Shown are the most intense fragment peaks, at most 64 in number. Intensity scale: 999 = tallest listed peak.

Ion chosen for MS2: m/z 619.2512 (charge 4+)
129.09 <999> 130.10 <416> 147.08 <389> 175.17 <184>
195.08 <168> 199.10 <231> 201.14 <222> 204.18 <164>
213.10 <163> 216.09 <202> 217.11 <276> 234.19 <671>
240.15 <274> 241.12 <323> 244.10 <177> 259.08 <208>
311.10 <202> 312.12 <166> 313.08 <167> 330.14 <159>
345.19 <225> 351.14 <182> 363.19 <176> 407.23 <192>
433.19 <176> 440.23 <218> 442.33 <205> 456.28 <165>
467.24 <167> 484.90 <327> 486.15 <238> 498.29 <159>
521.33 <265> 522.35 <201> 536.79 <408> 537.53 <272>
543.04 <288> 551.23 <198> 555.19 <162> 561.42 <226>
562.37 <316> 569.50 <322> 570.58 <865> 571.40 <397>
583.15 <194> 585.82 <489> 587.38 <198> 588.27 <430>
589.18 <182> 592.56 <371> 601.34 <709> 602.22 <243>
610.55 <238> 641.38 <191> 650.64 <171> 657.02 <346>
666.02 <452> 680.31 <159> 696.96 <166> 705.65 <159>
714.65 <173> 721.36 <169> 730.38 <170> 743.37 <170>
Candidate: EKAEEEGGSEEEGSDRS[Phospho]PQESK - 95%
Chemical formula: C93H149N28O49P
Calculated monoisotopic mass: 2472.9766 Da
Bond coverage: 6 of 21
Source protein: Neurofilament medium polypeptide (Nefm, P08553)
Organism: Mus musculus
Observed mass: 2472.976 Da
Order taken from the database: E1-E5, E6-E12, G13-S17, P18-Q19
Peak annotations:
m/z 147.08: y1
m/z 234.19: y2
m/z 363.19: y3
m/z 588.27: y5
m/z 585.82: y10²⁺
m/z 587.38: b5
m/z 129.09: y1-H2O
m/z 216.09: y2-H2O
m/z 217.11: y2-NH3
m/z 345.19: y3-H2O
m/z 601.34: y11-H3PO4²⁺
m/z 666.02: y12-H3PO4²⁺
m/z 240.15: b2-H2O
m/z 440.23: b4-H2O
m/z 589.18: y5 13C

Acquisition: Organism: Mus musculus. Run on Orbitrap Fusion Lumos. Fragments were measured at unit resolution, so match them within 0.5 m/z.